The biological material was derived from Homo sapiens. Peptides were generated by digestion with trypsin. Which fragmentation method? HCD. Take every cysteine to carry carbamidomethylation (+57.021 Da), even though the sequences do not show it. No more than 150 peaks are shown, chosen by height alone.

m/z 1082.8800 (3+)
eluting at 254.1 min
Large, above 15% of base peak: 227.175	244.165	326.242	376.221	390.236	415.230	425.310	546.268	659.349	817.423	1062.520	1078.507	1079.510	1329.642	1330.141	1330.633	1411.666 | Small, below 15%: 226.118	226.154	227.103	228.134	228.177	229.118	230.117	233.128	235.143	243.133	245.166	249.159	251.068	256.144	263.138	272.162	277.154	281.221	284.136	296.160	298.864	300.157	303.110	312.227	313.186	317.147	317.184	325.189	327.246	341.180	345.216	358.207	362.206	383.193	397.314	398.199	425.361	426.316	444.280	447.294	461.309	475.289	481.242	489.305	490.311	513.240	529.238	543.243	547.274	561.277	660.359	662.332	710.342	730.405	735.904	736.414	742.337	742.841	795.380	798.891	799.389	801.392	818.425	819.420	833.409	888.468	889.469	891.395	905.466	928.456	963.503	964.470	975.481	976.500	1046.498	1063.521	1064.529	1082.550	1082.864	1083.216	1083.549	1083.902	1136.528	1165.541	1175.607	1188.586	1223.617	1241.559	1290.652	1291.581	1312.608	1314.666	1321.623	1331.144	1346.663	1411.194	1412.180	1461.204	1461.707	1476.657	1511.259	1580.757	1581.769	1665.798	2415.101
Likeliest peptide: LLVVYPWTQ(deam)RFFDSFGNLSSASAIMGNPK
ID confidence: low
Competing matches: LLVVYPWTQRFFDSFGNLSSASAIMGNPK with an M+1 precursor - low
Observed mass: 3245.618 Da
Peak identities for the first candidate:
* 227.175 = b2
* 326.242 = b3
* 244.165 = y2
* 1329.642 = y14-NH3
* 1062.520 = y11
* 546.268 = y5
* 415.230 = y4
* 817.423 = y8
* 1411.666 = y25^2
* 425.310 = b4
* 659.349 = y6
* 327.246 = b3 iso1
* 1063.521 = y11 iso1
* 1412.180 = y25^2 iso1
* 362.206 = VVY internal
* 1346.663 = y14
* 975.481 = y10
* 1461.204 = y26^2
* 263.138 = VY internal
* 235.143 = VY-CO internal
* 397.314 = a4
* 818.425 = y8 iso1
* 312.227 = LVV internal
* 888.468 = y9
* 1580.757 = y16
* 341.180 = y3-NH3
* 226.154 = y2-H2O
* 547.274 = y5 iso1
* 228.177 = b2 iso1
* 358.207 = y3
* 1321.623 = y24-NH3^2
* 1188.586 = y22^2
* 398.199 = y4-NH3
* 1461.707 = y26^2 iso1
* 1581.769 = y16 iso1
* 475.289 = LVVY internal
* 1064.529 = y11 iso2
* 1175.607 = y12
* 256.144 = PW-CO internal
* 529.238 = y5-NH3
* 272.162 = SAI internal
* 889.469 = y9 iso1
* 228.134 = NL internal
* 426.316 = b4 iso1
* 303.110 = MGN internal
* 284.136 = PW internal
* 245.166 = y2 iso1
* 317.147 = SASA internal